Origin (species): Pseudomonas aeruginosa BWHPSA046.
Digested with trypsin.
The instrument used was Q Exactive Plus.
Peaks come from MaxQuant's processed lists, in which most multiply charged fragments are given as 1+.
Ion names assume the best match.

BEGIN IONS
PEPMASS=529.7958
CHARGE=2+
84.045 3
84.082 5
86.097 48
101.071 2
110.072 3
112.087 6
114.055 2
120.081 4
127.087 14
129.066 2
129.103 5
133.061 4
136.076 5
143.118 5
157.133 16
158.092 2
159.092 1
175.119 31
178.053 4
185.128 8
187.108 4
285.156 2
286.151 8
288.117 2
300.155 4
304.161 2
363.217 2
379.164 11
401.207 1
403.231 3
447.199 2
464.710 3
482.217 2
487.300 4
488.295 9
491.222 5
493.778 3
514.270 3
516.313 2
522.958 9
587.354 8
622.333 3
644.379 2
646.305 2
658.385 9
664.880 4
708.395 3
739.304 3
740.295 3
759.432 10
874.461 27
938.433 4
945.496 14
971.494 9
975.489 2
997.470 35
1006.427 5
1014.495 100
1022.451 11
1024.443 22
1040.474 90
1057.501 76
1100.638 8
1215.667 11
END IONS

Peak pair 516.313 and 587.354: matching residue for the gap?
Taking the difference yields 71.041, in agreement with alanine (A), residue mass 71.037.

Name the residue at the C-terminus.
The residue is arginine (R).

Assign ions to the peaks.
86.097	imm L/I
112.087	imm R-NH3
157.133	a(2)
158.092	y(1)-NH3
175.119	y(1)
185.128	b(2)
288.117	internal ADT
300.155	b(3)
401.207	b(4)
403.231	y(3)
516.313	y(4)
587.354	y(5)
658.385	y(6)
759.432	y(7)
874.461	y(8)
945.496	y(9)

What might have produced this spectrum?
IADTAALLDR
P(correct): 0.99
Alternatives: none found

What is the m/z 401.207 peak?
What appears at m/z 401.207 is b(4), namely the first 4 residues (IADT), charge 1+.